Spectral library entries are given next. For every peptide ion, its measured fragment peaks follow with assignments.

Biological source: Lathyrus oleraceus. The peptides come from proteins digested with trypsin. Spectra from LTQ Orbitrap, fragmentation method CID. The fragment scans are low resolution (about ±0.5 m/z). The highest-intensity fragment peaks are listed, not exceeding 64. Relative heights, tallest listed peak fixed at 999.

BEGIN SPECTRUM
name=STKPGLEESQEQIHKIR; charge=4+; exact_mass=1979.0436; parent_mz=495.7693
334.4 <33> 343.2 <50> 348.4 <82> 350.4 <138> 380.5 <52>
407.9 <35> 413.0 <83> 417.4 <141> 423.5 <31> 446.3 <31>
453.3 <31> 454.4 <56> 456.3 <52> 457.3 <31> 460.4 <151>
461.1 <67> 462.4 <90>[y7^2] 463.5 <157> 466.2 <68> 471.7 <56>
473.4 <89> 474.5 <74> 475.5 <42> 476.5 <58> 477.4 <110>
478.5 <71> 479.4 <57> 480.5 <43> 481.6 <41> 482.7 <200>
483.7 <153> 484.7 <141> 486.1 <314> 487.1 <999> 488.6 <78>
518.0 <53> 526.5 <111>[y8^2] 535.3 <31> 549.6 <34> 555.4 <121>[y14^3]
556.1 <43> 570.0 <381>[y9^2] 570.9 <41> 584.4 <77>[b6] 587.5 <33>
592.5 <124> 598.0 <185> 598.6 <319> 614.2 <42> 617.5 <57>
625.3 <73> 626.1 <98> 629.4 <35> 631.7 <51> 632.3 <36>
634.6 <430>[y10^2] 635.5 <216> 640.3 <117> 641.1 <94> 690.1 <60>
699.1 <94>[y11^2] 747.3 <56> 748.4 <38> 860.5 <52>
END SPECTRUM
Match confidence: very strong, 98%

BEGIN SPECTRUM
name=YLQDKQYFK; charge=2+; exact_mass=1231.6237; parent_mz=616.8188
244.2 <64> 249.1 <371>[a2] 277.2 <130>[b2] 294.2 <110>[y2] 405.3 <62>[b3]
456.3 <57> 457.2 <170>[y3] 460.7 <145> 470.1 <999> 470.8 <208>
478.9 <188>[y7^2] 515.7 <82> 517.6 <57> 520.2 <195>[b4] 521.4 <55>[b4+i]
535.5 <474>[y8^2] 554.0 <69> 567.3 <105>[y4-H2O] 568.3 <86> 571.6 <55>
578.4 <67> 584.7 <66> 585.4 <177>[y4] 586.4 <106> 589.6 <71>
594.2 <93> 595.2 <89> 596.1 <67> 597.4 <77> 598.6 <179>
599.4 <272> 600.3 <71> 604.4 <136> 605.6 <110> 607.1 <435>
608.1 <530>[p-H2O^2] 608.9 <69> 689.4 <76> 710.4 <55> 713.3 <552>[y5]
714.4 <149>[y5+i] 758.4 <70>[b6-H2O] 776.4 <142>[b6] 777.3 <63>[b6+i] 786.3 <68>
788.2 <120> 793.4 <65> 810.4 <127>[y6-H2O] 811.4 <83> 828.4 <473>[y6]
829.4 <163>[y6+i] 838.6 <129> 921.4 <58>[b7-H2O] 922.4 <56> 938.7 <198>
939.5 <446>[b7] 940.4 <156>[b7+i] 956.4 <489>[y7] 957.5 <188>[y7+i] 1068.5 <64>[b8-H2O]
1069.5 <84>[b8-NH3 or y8] 1086.4 <321>[b8] 1087.4 <124>[b8+i] 1104.5 <57>
END SPECTRUM
Match confidence: very strong, 99%